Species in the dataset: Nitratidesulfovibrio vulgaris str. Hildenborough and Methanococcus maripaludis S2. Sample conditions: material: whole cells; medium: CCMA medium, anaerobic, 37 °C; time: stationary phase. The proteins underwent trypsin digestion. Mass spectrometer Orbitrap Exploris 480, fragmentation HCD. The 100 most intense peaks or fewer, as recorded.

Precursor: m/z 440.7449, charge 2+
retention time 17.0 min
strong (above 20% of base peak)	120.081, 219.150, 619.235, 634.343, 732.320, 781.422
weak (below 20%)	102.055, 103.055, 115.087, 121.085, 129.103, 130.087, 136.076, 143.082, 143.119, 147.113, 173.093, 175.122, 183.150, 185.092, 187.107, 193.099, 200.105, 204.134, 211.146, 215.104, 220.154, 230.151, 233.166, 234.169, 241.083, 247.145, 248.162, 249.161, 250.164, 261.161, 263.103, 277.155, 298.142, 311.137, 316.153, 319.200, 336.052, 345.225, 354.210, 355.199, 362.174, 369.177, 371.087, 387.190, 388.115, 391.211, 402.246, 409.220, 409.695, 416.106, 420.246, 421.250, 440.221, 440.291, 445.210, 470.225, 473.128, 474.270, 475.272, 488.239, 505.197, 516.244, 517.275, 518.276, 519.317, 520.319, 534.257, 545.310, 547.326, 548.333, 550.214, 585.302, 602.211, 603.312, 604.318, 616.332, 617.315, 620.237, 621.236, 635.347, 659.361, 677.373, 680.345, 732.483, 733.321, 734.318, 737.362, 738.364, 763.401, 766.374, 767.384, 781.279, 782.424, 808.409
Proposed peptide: VFDVTATK 99%
Modified residues: none; Chemical formula: C40H65N9O13; Theoretical neutral mass: 879.4702 Da; Precursor error: +5.7 ppm; Backbone bonds with an ion: 7 of 7; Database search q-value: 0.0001; Protein match: Polyamine ABC transporter, periplasmic polyamine-binding protein (DVU_0095, Q72FW8); Protein positions: 205-212; Protein's organism: Nitratidesulfovibrio vulgaris; Precursor neutral mass: 879.475 Da; Residues the ladder does not order: none
Ion assignments:
120.081  Imm-F
121.085  Imm-F 13C
129.103  y1-H2O
130.087  y1-NH3
147.113  y1
173.093  int. TA
187.107  int. DV-CO
215.104  int. DV
219.150  a2
220.154  a2 13C
230.151  y2-H2O
247.145  b2
248.162  y2
263.103  int. FD
298.142  int. DVT-H2O
316.153  int. DVT
319.200  y3
362.174  b3
387.190  int. DVTA
391.211  y7(2+)
420.246  y4
421.250  y4 13C
519.317  y5
520.319  y5 13C
616.332  y6-H2O
617.315  y6-NH3
634.343  y6
635.347  y6 13C
763.401  y7-H2O
781.422  y7
782.424  y7 13C